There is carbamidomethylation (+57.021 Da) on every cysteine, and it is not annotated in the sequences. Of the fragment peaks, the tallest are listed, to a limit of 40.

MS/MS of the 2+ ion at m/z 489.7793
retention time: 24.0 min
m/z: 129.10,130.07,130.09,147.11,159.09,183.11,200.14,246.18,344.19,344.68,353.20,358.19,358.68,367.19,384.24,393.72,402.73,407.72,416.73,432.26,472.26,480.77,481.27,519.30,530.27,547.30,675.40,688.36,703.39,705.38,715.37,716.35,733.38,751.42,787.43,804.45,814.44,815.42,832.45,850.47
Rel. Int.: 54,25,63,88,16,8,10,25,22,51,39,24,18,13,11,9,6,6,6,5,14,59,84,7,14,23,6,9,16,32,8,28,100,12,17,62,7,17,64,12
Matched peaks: 129.10 (y(1)-H2O), 130.09 (y(1)-NH3), 147.11 (y(1)), 159.09 (imm(W)), 200.14 (a(2)), 246.18 (y(2)), 358.19 (b(5)-H2O^2), 358.68 (b(5)-NH3^2), 367.19 (b(5)^2), 384.24 (b(3)), 407.72 (b(6)-H2O^2), 416.73 (b(6)^2), 432.26 (y(3)), 480.77 (p-H2O^2), 481.27 (p-NH3^2), 519.30 (a(4)), 530.27 (b(4)-NH3), 547.30 (b(4)), 705.38 (a(5)), 715.37 (b(5)-H2O), 716.35 (b(5)-NH3), 733.38 (b(5)), 751.42 (y(5)), 804.45 (a(6)), 814.44 (b(6)-H2O), 815.42 (b(6)-NH3), 832.45 (b(6))
Peptide call: QVRYWVK
P(correct): 98%
Calculated monoisotopic mass: 977.5447 Da
Precursor mass error: -0.7 ppm
Intensity explained: 79%
Neutral mass: 977.544 Da

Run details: The sample: run type: standard. The fragmentation method was HCD. The peptides are synthetic standards.